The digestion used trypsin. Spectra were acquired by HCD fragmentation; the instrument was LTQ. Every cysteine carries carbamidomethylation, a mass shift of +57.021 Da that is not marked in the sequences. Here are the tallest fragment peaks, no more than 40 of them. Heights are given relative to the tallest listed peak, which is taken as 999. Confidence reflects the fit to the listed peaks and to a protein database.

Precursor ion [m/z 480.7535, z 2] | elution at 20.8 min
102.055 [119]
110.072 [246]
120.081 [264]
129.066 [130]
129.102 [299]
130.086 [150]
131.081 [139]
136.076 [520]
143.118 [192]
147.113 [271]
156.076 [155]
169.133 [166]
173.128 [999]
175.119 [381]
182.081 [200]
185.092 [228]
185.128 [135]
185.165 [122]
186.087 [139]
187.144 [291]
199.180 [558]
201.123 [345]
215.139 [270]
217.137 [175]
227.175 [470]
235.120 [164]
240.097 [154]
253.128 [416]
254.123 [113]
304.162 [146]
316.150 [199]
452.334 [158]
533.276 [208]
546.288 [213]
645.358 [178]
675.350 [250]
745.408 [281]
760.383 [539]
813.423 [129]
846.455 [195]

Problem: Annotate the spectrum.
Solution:
imm E 102.055
a2+ 173.128
y1+ 175.119
b2+ 201.123
y2+ 304.162
b3+ 316.150
y4+ 546.288
y5+ 645.358
y6+ 760.383

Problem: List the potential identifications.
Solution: SLDVIEER
Confidence: very high